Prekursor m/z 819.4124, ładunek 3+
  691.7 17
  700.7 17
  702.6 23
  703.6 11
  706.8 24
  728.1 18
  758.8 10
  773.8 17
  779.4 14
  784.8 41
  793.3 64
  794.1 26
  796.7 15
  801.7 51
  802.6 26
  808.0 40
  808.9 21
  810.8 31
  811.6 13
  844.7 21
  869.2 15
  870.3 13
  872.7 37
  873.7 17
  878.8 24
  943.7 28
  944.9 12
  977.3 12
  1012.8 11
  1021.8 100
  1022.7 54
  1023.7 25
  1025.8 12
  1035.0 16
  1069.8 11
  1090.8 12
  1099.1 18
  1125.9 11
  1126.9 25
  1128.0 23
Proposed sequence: DM(ox)LQHLW(kyn)TGPISNAAVDVVQGGK
Confidence in the match: outside chance, 30%
Other possibilities: something else (favoured, 70%)
Precursor neutral mass: 2455.215 Da
Identified fragments: 700.7 [b12^2], 702.6 [y7], 703.6 [y7+i], 706.8 [y15^2], 793.3 [b14^2], 801.7 [y8], 802.6 [y8+i], 872.7 [y9], 873.7 [y9+i], 943.7 [y10], 944.9 [y10+i], 977.3 [y19^2], 1035.0 [b19^2]

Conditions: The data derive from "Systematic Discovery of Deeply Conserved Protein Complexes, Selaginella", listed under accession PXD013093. The sample material stems from Selaginella moellendorffii. The sample: run type: fraction series; material: green tissue; extract: native protein extract, size exclusion chromatography; fraction: SEC fraction 12. Proteins were proteolysed with trypsin. The instrument was Orbitrap Fusion Lumos. MS2 resolution: low (0.5 m/z tolerance).